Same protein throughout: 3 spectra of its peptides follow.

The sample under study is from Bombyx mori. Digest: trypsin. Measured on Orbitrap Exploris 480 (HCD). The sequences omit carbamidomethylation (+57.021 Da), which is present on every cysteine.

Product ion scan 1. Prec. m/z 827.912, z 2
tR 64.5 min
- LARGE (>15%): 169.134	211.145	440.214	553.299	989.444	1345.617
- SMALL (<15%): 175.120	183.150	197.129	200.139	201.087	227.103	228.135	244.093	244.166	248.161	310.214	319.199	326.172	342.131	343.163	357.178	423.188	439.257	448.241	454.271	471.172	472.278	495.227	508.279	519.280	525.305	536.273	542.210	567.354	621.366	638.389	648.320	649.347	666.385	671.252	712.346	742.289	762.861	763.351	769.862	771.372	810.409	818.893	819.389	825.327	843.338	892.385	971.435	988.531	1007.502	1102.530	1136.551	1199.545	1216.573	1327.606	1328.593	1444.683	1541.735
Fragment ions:
| m/z | ion |
|---|---|
| 248.161 | y2 +TK |
| 319.199 | y3 +A |
| 448.241 | y4 +E |
| 519.280 | y5 +A |
| 648.320 | y6 +E |
| 763.351 | y7 +D |
| 892.385 | y8 +E |
| 989.444 | y9 +P |
| 495.227 | y9^2 |
| 1102.530 | y10 +I |
| 1216.573 | y11 +N |
| 1345.617 | y12 +E |
| 1444.683 | y13 +V |
| 1541.735 | y14 +P |
| 771.372 | y14^2 |
| 211.145 | b2 +IP |
| 310.214 | b3 +V |
| 439.257 | b4 +E |
| 553.299 | b5 +N |
| 666.385 | b6 +I |
| 1007.502 | b9 +PED |
| 1136.551 | b10 +E |
| 971.435 | y9-H2O |
| 1199.545 | y11-NH3 |
| 1327.606 | y12-H2O |
| 1328.593 | y12-NH3 |
| 762.861 | y14-NH3^2 |
| 536.273 | b5-NH3 |
| 183.150 | a2 |
| 525.305 | a5 |
| 638.389 | a6 |
| 169.134 | int(PV-CO) |
| 197.129 | int(PV) |
| 200.139 | int(NI-CO) |
| 201.087 | int(EA) |
| 227.103 | int(PE) |
| 228.135 | int(NI) |
| 244.093 | int(EN) |
| 326.172 | int(PVE) |
| 342.131 | int(PED) |
| 343.163 | int(VEN) |
| 357.178 | int(ENI) |
| 440.214 | int(PVEN) |
| 471.172 | int(PEDE) |
| 542.210 | int(PEDEA) |
| 671.252 | int(PEDEAE) |
Candidate: IPVENIPEDEAEATK
Estimated probability: 99%

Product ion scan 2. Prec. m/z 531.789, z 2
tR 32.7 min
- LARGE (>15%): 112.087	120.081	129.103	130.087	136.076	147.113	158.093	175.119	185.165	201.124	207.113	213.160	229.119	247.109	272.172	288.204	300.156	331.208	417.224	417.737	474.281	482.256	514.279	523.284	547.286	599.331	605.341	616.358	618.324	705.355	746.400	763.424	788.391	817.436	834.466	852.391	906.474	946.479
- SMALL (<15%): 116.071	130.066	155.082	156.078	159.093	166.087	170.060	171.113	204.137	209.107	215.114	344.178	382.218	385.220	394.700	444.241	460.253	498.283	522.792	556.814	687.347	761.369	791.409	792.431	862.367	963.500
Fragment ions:
| m/z | ion |
|---|---|
| 175.119 | y1 +R |
| 272.172 | y2 +P |
| 616.358 | y5 +TSR |
| 763.424 | y6 +F |
| 382.218 | y6^2 |
| 834.466 | y7 +A |
| 417.737 | y7^2 |
| 963.500 | y8 +E |
| 482.256 | y8^2 |
| 229.119 | b2 +VE |
| 300.156 | b3 +A |
| 791.409 | b7 |
| 158.093 | y1-NH3 |
| 498.283 | y4-NH3 |
| 599.331 | y5-NH3 |
| 746.400 | y6-NH3 |
| 817.436 | y7-NH3 |
| 946.479 | y8-NH3 |
| 201.124 | a2 |
| 522.792 | precursor-H2O^2 |
| 523.284 | precursor-NH3^2 |
| 112.087 | immonium R-NH3 |
| 120.081 | immonium F |
Candidate: VEAFTSRPR
Estimated probability: 99%

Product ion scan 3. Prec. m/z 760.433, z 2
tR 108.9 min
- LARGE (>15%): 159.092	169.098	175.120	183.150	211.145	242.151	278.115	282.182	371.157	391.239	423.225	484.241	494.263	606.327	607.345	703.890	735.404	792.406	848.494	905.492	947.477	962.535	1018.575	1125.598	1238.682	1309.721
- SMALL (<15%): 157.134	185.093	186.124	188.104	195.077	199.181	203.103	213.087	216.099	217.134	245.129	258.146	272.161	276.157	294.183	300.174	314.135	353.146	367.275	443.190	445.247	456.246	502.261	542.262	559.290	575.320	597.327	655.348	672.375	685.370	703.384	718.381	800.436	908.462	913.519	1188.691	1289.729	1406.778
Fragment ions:
| m/z | ion |
|---|---|
| 276.157 | y2 +EK |
| 423.225 | y3 +F |
| 494.263 | y4 +A |
| 607.345 | y5 +L |
| 735.404 | y6 +Q |
| 848.494 | y7 +I |
| 962.535 | y8 +N |
| 1125.598 | y9 +Y |
| 1238.682 | y10 +I |
| 1309.721 | y11 +A |
| 1406.778 | y12 +P |
| 703.890 | y12^2 |
| 211.145 | b2 +IP |
| 282.182 | b3 +A |
| 672.375 | b6 +IYN |
| 913.519 | b8 +IQ |
| 258.146 | y2-H2O |
| 718.381 | y6-NH3 |
| 655.348 | b6-NH3 |
| 183.150 | a2 |
| 169.098 | int(PA) |
| 242.151 | int(IQ) |
| 278.115 | int(YN) |
| 445.247 | int(PAIY) |
| 559.290 | int(PAIYN) |
Candidate: IPAIYNIQLAFEK
Estimated probability: 99%
Likely interfering peptide: ETTGLLLWSQPFK, 2+, precursor 760.41. Ions: y2 294.183, y5 606.327, y6 792.406, y7 905.492, y8 1018.575, y11 1289.729

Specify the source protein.
Phospholipid/glycerol acyltransferase domain-containing protein (A0A8R1WKN9).

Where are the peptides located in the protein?
IPAIYNIQLAFEK (224-236), IPVENIPEDEAEATK (262-276), VEAFTSRPR (307-315).

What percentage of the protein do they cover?
Of 383 residues, they cover 37 (10%).